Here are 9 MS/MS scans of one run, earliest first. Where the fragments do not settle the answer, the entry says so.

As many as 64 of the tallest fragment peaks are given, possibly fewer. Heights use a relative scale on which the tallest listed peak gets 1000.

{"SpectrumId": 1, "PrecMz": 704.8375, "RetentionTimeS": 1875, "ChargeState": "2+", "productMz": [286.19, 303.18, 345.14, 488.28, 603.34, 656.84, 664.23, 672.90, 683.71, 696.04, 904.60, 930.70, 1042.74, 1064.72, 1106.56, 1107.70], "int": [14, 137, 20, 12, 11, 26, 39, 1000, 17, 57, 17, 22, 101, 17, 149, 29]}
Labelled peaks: 303.18 is y2, 904.60 is b7, 1106.56 is b9, 696.04 is p-18^2, 1107.70 is b9 isotope
Suggested sequence: (tmt)-N(deam)GNM(ox)AGISDQR
Confidence: low

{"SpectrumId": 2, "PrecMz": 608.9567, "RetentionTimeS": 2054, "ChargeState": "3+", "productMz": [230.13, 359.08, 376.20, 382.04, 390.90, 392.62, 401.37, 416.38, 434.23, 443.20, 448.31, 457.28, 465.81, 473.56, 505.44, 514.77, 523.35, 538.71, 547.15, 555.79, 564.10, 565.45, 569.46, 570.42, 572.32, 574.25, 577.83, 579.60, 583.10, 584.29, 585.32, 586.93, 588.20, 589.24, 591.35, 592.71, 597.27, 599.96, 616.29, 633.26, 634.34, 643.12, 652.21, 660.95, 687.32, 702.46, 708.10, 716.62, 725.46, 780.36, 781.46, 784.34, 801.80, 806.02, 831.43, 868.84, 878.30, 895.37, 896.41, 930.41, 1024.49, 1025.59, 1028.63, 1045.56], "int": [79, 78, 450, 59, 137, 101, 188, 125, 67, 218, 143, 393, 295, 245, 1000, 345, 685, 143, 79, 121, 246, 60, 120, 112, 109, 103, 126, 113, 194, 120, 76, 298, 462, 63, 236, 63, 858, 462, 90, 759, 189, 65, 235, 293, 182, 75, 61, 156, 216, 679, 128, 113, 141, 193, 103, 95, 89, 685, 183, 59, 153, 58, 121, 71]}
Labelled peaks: 376.20 is y3, 633.26 is y5, 780.36 is y6, 390.90 is y6^2, 895.37 is y7, 448.31 is y7^2, 1024.49 is y8, 806.02 is y11^2, 572.32 is b3, 687.32 is b4, 401.37 is b5^2, 930.41 is b6, 465.81 is b6^2, 1045.56 is b7, 523.35 is b7^2, 597.27 is b8^2, 660.95 is b9^2, 725.46 is b10^2, 359.08 is y3-17, 616.29 is y5-17, 634.34 is y5 isotope, 781.46 is y6 isotope, 896.41 is y7 isotope, 1025.59 is y8 isotope
Suggested sequence: VDK(tmt)DNEDFQESNR
Confidence: very high
PTMs: a TMT 6/10/11-plex tag on K3 | Molecular formula: C72[13C]4H118N21[15N]O30 | Mass error: -0.3 ppm | Intensity explained: 49% | Species: Homo sapiens

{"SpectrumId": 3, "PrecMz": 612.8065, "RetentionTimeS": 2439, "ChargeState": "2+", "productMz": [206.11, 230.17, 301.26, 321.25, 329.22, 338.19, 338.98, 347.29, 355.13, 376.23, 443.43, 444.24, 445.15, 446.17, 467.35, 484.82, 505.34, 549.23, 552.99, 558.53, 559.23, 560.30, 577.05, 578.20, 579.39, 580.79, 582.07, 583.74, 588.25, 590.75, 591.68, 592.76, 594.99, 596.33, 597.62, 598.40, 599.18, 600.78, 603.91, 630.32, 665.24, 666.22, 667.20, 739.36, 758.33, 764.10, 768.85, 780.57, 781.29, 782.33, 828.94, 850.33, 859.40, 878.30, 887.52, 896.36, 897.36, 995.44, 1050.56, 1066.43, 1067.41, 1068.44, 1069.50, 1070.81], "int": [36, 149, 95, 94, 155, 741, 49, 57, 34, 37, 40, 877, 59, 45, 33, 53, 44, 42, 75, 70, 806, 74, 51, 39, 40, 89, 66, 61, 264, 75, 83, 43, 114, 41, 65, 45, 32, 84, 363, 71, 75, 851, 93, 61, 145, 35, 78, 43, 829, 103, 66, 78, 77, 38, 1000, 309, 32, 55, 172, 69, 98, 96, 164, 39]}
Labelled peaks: 338.19 is y2, 467.35 is y3, 666.22 is y5, 781.29 is y6, 896.36 is y7, 329.22 is b1, 444.24 is b2, 559.23 is b3, 630.32 is b4, 758.33 is b5, 887.52 is b6, 1050.56 is b7, 878.30 is y7-18, 301.26 is a1, 859.40 is a6, 603.91 is p-18^2, 445.15 is b2 isotope, 560.30 is b3 isotope, 667.20 is y5 isotope, 782.33 is y6 isotope, 897.36 is y7 isotope
Suggested sequence: (tmt)-VN(deam)DAQEYR
Confidence: very high
PTMs: a TMT 6/10/11-plex tag on the N-terminus and deamidation on N2 | Molecular formula: C49[13C]4H82N13[15N]O19 | Mass error: -0.1 ppm | Intensity explained: 70% | Species: Homo sapiens

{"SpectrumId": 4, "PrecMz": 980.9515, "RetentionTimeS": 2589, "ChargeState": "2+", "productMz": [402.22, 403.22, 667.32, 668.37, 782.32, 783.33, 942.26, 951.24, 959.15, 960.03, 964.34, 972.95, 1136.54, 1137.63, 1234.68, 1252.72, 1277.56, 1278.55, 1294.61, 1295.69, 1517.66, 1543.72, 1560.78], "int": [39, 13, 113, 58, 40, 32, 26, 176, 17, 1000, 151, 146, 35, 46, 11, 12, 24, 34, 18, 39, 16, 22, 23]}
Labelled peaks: 667.32 is y5, 782.32 is y6, 402.22 is b2, 1294.61 is b10, 1277.56 is b10-17, 403.22 is b2 isotope, 668.37 is y5 isotope
Suggested sequence: (tmt)-GDFSSANN(deam)RDNTYNR
Confidence: very low
Competing matches: (tmt)-GDFSSAN(deam)NRDNTYNR [very low]
The site of the modification is ambiguous.

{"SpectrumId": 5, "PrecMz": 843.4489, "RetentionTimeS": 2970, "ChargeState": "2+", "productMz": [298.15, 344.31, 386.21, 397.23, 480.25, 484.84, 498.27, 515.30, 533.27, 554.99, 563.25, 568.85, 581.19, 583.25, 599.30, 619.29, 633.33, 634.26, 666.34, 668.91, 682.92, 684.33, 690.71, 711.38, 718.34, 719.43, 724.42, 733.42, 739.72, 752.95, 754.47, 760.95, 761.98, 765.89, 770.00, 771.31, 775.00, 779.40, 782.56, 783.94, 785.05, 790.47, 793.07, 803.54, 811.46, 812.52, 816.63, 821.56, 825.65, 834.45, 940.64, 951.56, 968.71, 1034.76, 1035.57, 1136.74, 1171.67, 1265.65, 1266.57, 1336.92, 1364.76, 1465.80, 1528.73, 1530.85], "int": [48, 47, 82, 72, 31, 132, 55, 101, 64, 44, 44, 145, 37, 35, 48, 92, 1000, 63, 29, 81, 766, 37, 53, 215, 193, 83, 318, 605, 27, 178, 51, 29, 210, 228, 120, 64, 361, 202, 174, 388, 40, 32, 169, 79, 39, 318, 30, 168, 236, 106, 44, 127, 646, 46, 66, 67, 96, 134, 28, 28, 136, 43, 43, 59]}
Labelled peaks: 718.34 is y7, 1171.67 is y12, 386.21 is b1, 515.30 is b2, 782.56 is b5, 968.71 is b7, 484.84 is b7^2, 1136.74 is b9, 568.85 is b9^2, 1265.65 is b10, 633.33 is b10^2, 1364.76 is b11, 682.92 is b11^2, 1465.80 is b12, 733.42 is b12^2, 783.94 is b13^2, 498.27 is b2-17, 666.34 is b4-17, 821.56 is b6-18, 951.56 is b7-17, 754.47 is a5, 811.46 is a6, 940.64 is a7, 834.45 is p-18^2, 719.43 is y7 isotope, 1266.57 is b10 isotope
Suggested sequence: (tmt)-REPAVGEPAEVTTT
Confidence: very high
PTMs: a TMT 6/10/11-plex tag on the N-terminus | Molecular formula: C69[13C]4H121N18[15N]O26 | Mass error: -0.1 ppm | Intensity explained: 58% | Species: Homo sapiens

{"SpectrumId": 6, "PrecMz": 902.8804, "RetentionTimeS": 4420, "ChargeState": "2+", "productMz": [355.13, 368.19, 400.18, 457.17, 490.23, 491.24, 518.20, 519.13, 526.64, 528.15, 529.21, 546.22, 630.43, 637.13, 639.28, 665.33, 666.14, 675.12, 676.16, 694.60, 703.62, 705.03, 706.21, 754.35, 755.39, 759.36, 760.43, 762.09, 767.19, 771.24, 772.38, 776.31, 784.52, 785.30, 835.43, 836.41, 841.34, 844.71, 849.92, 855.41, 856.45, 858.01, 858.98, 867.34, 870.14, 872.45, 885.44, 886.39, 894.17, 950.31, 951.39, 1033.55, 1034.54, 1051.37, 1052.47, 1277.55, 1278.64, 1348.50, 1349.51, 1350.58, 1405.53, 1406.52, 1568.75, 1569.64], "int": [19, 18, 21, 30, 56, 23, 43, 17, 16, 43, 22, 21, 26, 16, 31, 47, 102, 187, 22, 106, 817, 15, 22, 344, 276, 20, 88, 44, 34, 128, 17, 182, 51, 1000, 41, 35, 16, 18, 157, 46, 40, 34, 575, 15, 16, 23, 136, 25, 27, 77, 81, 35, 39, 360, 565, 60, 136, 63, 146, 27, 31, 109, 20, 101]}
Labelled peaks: 400.18 is y3, 457.17 is y4, 754.35 is y7, 855.41 is y8, 546.22 is b3, 706.21 is b4, 835.43 is b5, 950.31 is b6, 1051.37 is b7, 1277.55 is b9, 1348.50 is b10, 1405.53 is b11, 639.28 is y6-18, 518.20 is a3
Suggested sequence: (tmt)-SDNC(cam)EDTPEAGYFA
Confidence: high
PTMs: a TMT 6/10/11-plex tag on the N-terminus and carbamidomethylation on C4 | Molecular formula: C73[13C]4H110N17[15N]O30S | Mass error: +0.1 ppm | Intensity explained: 17% | Species: Homo sapiens

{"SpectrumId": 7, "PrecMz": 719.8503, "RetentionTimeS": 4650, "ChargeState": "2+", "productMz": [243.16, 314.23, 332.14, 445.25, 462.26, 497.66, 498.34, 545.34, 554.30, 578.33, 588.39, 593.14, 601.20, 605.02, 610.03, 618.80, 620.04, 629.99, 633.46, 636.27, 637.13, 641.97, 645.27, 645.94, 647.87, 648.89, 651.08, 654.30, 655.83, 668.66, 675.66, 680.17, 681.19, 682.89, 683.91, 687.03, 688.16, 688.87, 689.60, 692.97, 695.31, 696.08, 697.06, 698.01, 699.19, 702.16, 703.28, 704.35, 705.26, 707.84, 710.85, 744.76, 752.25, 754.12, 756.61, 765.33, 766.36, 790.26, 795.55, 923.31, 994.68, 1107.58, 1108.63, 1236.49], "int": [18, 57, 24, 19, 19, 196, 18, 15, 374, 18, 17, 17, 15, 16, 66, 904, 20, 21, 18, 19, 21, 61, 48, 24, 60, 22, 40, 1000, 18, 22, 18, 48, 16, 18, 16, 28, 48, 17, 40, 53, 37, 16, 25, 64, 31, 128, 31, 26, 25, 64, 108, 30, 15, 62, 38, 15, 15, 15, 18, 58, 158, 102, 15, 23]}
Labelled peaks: 332.14 is y3, 680.17 is b4, 923.31 is b6, 994.68 is b7, 1107.58 is b8, 1236.49 is b9, 314.23 is y3-18, 710.85 is p-18^2, 681.19 is b4 isotope, 1108.63 is b8 isotope
Suggested sequence: (tmt)-DTM(ox)SDQALEAL
Confidence: high
PTMs: a TMT 6/10/11-plex tag on the N-terminus and oxidation on M3 | Molecular formula: C56[13C]4H100N13[15N]O24S | Mass error: +0.0 ppm | Intensity explained: 13% | Species: Homo sapiens

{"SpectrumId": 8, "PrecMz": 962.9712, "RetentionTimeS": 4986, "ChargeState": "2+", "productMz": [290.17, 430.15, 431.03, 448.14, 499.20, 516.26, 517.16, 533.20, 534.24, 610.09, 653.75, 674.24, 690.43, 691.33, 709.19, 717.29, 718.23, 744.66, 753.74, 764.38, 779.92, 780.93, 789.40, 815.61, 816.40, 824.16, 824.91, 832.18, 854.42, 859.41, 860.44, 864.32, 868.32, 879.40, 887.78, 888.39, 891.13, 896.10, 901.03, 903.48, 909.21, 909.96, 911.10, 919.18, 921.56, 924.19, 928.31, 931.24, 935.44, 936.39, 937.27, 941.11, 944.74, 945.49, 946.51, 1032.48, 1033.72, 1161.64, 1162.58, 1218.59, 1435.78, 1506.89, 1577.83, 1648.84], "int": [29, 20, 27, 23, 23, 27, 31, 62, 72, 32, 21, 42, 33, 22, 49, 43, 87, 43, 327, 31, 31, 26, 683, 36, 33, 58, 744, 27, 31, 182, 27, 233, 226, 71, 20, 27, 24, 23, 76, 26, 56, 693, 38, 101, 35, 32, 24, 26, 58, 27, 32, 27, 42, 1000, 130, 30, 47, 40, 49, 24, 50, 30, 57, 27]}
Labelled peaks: 764.38 is y9, 448.14 is b2, 690.43 is b4, 789.40 is b5, 903.48 is b6, 1032.48 is b7, 1161.64 is b8, 430.15 is b2-18
Suggested sequence: (tmt)-AFLEVNEEGSEAAASTA
Confidence: high
PTMs: a TMT 6/10/11-plex tag on the N-terminus | Molecular formula: C79[13C]4H130N19[15N]O32 | Mass error: +0.7 ppm | Intensity explained: 14% | Species: Homo sapiens

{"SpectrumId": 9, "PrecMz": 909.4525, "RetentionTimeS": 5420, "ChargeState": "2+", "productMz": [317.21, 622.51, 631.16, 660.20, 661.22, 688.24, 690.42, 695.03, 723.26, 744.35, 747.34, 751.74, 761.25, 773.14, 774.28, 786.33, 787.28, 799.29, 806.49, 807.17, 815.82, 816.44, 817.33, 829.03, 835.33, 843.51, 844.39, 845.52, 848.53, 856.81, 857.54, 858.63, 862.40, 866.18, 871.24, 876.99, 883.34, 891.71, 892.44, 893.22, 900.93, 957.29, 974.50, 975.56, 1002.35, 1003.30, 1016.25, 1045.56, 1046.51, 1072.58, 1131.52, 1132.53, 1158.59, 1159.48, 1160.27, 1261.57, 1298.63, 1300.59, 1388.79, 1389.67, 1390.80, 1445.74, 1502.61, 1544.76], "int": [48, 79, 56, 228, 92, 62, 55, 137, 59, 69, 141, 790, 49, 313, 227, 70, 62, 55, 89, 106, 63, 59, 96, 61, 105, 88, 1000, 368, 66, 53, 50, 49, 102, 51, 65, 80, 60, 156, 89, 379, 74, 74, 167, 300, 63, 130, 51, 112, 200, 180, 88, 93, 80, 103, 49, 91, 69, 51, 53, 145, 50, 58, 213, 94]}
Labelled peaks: 974.50 is y9, 1045.56 is y10, 1158.59 is y11, 660.20 is b4, 773.14 is b5, 844.39 is b6, 1002.35 is b8, 1131.52 is b9, 1388.79 is b11, 799.29 is y7-17, 957.29 is y9-17, 883.34 is b7-18, 661.22 is b4 isotope, 845.52 is b6 isotope
Suggested sequence: (tmt)-DDAELAGTEEQLQGL
Confidence: very high
PTMs: a TMT 6/10/11-plex tag on the N-terminus | Molecular formula: C73[13C]4H125N18[15N]O31 | Mass error: +0.6 ppm | Intensity explained: 33% | Species: Homo sapiens

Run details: The sample originates from Homo sapiens. The sample: material: bronchoalveolar lavage fluid supernatant; mixed groups: active TB pretreatment and end of treatment in one TMT set; extract: albumin and IgG depleted, C18 StageTip fractionated peptides; fraction: fraction 1. Proteolysis was carried out with trypsin. Note that the data were acquired on Orbitrap Fusion Lumos with CID fragmentation. Fragment m/z values are accurate only to about 0.5.